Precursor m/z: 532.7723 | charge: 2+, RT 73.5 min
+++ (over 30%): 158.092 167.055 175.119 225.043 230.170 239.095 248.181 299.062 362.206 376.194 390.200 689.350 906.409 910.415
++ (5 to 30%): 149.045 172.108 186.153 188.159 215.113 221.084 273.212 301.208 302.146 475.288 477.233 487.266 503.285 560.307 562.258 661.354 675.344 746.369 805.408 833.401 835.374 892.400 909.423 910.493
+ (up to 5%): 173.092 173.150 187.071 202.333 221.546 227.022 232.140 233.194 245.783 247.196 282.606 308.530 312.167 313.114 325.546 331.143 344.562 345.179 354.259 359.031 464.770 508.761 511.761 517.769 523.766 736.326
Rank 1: [TMT6plex]-C[Carbamidomethyl]LGEGSGR
Match confidence: confident
Modifications: a TMT 6/10/11-plex tag on the N-terminus and carbamidomethylation on C1 | Theoretical neutral mass: 1063.5283 Da | Intensity explained: 44% | Bond coverage: 7 of 7 | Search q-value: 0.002 | Source protein: Fibronectin (FN1, P02751) | Protein's organism: Homo sapiens | Neutral mass: 1063.530 Da
Ion assignments:
158.09 y1-NH3
175.12 y1
215.11 y2-NH3
230.17 whole tag
232.14 y2
302.15 y3-NH3
362.21 a1
376.19 y4
390.20 b1
475.29 a2
503.29 b2
523.77 prec-H2O++
560.31 b3
562.26 y6
661.35 a4
675.34 y7
689.35 b4
746.37 b5
805.41 a6
833.40 b6

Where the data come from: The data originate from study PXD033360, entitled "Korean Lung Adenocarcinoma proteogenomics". Organism: Homo sapiens. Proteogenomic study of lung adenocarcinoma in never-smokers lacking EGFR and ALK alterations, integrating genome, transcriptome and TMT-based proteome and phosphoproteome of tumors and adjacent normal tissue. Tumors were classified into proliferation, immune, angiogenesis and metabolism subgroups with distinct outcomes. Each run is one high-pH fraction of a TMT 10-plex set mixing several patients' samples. Conditions of this sample: material: lung tissue; clinical group: never-smoker lung adenocarcinoma without EGFR or ALK alteration; extract: tryptic peptides, high-pH reversed-phase fraction, global proteome; fraction: 4. Digestion of the proteins employed trypsin. Data were collected with HCD fragmentation on Q Exactive.